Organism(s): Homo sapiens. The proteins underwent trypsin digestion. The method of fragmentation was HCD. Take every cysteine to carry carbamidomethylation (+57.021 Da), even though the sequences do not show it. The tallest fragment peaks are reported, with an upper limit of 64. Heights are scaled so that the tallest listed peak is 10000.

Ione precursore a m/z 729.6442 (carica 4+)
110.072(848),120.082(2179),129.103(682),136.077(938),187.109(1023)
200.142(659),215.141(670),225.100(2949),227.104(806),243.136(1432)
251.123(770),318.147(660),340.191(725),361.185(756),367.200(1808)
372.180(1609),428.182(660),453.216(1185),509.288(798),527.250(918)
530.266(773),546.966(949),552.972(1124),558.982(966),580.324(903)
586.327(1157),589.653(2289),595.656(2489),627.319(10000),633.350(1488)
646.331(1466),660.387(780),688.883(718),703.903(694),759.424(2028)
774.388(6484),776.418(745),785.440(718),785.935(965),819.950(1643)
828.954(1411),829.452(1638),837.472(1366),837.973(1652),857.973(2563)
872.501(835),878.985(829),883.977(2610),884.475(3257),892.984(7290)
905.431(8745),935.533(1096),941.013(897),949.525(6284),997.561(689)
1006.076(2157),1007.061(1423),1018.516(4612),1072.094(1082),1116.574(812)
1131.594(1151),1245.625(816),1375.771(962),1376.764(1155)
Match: SHGKVKAFITLHSYSQLLMFPYGYK (firm, 98%)
Elemental formula: C139H207N33O34S
Monoisotopic mass: 2914.5204 Da
Intensity explained: 71%
Neutral mass: 2914.548 Da
Residues whose order the peaks leave open: S1-H2, G3-V5, K6-H12, G23-K25
Annotation:
110.072,immonium H
120.082,immonium F
129.103,y1-H2O
136.077,immonium Y
200.142,int. KA
215.141,int. IT
225.100,b2
318.147,int. PYG
367.200,y3
453.216,y7^2+
509.288,b5
530.266,y4
552.972,b15^3+
595.656,b16^3+
627.319,y5
633.350,b17^3+
660.387,b12^2+
703.903,b13^2+
774.388,y6
785.440,b14^2+
785.935,b14^2+ isotope
819.950,b15-H2O^2+
828.954,b15^2+
829.452,b15^2+ isotope
837.472,b8-H2O
883.977,b16-H2O^2+
884.475,b16-NH3^2+
892.984,b16^2+
905.431,y7
941.013,b17-NH3^2+
949.525,b17^2+
997.561,b18-NH3^2+
1006.076,b18^2+
1018.516,y8
1131.594,y9